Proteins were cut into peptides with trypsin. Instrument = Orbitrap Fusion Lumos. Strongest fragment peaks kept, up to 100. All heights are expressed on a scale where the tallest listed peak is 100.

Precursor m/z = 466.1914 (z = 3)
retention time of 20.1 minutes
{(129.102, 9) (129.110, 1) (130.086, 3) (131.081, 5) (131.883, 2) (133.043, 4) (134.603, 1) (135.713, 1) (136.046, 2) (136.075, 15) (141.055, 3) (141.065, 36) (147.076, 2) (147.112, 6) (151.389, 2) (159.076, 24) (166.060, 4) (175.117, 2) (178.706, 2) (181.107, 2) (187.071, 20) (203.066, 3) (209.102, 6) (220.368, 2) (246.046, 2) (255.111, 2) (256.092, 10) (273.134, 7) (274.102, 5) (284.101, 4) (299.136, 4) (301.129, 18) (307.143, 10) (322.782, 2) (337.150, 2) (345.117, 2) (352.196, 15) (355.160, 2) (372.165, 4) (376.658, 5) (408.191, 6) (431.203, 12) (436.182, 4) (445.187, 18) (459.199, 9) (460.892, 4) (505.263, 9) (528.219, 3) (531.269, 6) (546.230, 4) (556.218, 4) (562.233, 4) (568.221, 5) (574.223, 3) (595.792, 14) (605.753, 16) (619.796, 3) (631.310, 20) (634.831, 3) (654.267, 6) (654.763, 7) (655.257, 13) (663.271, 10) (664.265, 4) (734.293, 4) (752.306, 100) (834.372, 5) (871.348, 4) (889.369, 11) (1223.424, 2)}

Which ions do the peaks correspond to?
147.11 y1
307.14 y2
408.19 y3
568.22 y4
655.26 y5
752.31 y6
376.66 y6(2+)
889.37 y7
445.19 y7(2+)
562.23 y9(2+)
605.75 y10(2+)
663.27 y11(2+)
187.07 b2
274.10 b3
129.10 y1-H2O
130.09 y1-NH3
734.29 y6-H2O
871.35 y7-H2O
436.18 y7-H2O(2+)
654.27 y11-H2O(2+)
654.76 y11-NH3(2+)
256.09 b3-H2O
159.08 a2
203.07 internal DS
273.13 internal YH-CO
301.13 internal YH
372.17 internal AYH
459.20 internal SAYH
133.04 C(cam) immonium
136.08 Y immonium

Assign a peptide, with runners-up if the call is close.
ADSAYHPSC(+57.02)TC(+57.02)K (0.99)

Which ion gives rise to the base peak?
mz=752.306; ion=y6; description=the last 6 residues (PSCTCK), charge 1+

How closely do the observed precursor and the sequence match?
Expected m/z 466.1922; deviation -1.7 ppm.

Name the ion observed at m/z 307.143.
The identity of the m/z 307.143 peak is y2: the last 2 residues (CK), charge 1+.

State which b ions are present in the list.
b2 and b3.